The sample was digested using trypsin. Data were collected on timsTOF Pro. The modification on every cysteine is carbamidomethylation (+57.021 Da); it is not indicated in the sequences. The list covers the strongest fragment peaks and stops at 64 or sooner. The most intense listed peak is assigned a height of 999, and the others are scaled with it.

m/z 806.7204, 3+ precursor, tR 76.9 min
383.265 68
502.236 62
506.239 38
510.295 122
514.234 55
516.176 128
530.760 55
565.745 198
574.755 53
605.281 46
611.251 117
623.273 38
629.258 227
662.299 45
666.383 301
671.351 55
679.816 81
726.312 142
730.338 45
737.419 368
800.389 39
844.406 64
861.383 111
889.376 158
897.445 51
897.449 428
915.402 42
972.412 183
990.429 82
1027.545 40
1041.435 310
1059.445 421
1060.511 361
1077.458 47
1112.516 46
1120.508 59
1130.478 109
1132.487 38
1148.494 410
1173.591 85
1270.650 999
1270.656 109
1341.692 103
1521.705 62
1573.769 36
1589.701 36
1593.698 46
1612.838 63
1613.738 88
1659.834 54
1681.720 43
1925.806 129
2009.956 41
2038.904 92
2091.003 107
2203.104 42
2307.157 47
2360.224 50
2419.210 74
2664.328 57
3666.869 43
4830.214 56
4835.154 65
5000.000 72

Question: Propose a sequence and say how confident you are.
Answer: LPDGMDPYTSAPLYCAGVTVYK (high, 95%)

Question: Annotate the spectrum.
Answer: y11 at 1270.650; y8 at 897.449; b10-H2O at 1059.445; b11 at 1148.494; y7 at 737.419; y9 at 1060.511; y6 at 666.383; b6 at 629.258; b9-H2O at 972.412; b8 at 889.376; b7 at 726.312; int PDGMD at 516.176; y4 at 510.295; b6-H2O at 611.251; a8 at 861.383; b11-H2O at 1130.478; y12 at 1341.692; y10 at 1173.591; b9 at 990.429; b14 at 1521.705; b5 at 514.234; y12²⁺ at 671.351; y9²⁺ at 530.760; b10 at 1077.458; int PLYCAG at 662.299; b15 at 1681.720

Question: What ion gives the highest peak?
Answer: The identity of the m/z 1270.650 peak is y11: the last 11 residues (PLYCAGVTVYK), charge 1+.